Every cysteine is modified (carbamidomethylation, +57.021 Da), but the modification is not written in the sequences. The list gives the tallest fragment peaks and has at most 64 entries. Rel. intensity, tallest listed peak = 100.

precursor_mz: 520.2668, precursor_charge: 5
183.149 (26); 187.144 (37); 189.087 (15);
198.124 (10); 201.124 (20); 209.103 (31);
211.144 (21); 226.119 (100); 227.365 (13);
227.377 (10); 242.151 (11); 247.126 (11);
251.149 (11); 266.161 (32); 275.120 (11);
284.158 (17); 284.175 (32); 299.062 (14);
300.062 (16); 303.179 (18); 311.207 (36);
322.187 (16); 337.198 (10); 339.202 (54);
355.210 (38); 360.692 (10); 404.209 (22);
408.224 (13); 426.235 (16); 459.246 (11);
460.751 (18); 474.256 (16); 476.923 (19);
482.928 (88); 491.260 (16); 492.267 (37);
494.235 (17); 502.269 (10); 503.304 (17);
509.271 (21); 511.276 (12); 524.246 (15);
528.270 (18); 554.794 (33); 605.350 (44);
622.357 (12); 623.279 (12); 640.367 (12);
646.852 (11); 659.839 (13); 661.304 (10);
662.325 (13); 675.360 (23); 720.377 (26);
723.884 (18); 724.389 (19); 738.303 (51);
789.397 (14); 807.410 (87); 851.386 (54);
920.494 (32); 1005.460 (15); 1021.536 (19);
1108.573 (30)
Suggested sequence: LTNAASHLDDLPGALSTLSDLHAHK (confidence 90%)
Modified residues: none
Error: -10.3 ppm
Neutral mass: 2596.298 Da
Specificity: one end was not made by the enzyme
Fragment annotation: 183.149 (internal LP-28), 187.144 (a2), 189.087 (internal ST), 201.124 (internal LS), 209.103 (internal HA), 211.144 (internal LP), 226.119 (internal PGA), 242.151 (internal GAL), 251.149 (internal HL), 266.161 (y2-18), 284.175 (y2), 303.179 (y5^2+), 322.187 (internal LHA), 337.198 (y3-18), 339.202 (internal LPGA), 355.210 (y3), 360.692 (y6^2+), 404.209 (y7^2+), 426.235 (internal PGALS), 459.246 (internal LHAH), 460.751 (y8^2+), 474.256 (y4-18), 482.928 (y14^3+), 492.267 (y4), 502.269 (y9-18^2+), 511.276 (y9^2+), 554.794 (y10^2+), 605.350 (y5), 646.852 (y12^2+), 675.360 (y13^2+), 720.377 (y6), 723.884 (y14^2+), 724.389 (y14^2+ iso1), 789.397 (y7-18), 807.410 (y7), 920.494 (y8), 1021.536 (y9), 1108.573 (y10)

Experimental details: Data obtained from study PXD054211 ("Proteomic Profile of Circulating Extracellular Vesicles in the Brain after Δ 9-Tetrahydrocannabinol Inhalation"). Organism of origin: Rattus norvegicus. Experimental condition: strain: Wistar; material: cerebrospinal fluid extracellular vesicles; extract: size-exclusion EV isolation, RIPA lysis, tryptic digest. The digest was prepared with trypsin. Mass spectrometer: Q Exactive HF-X.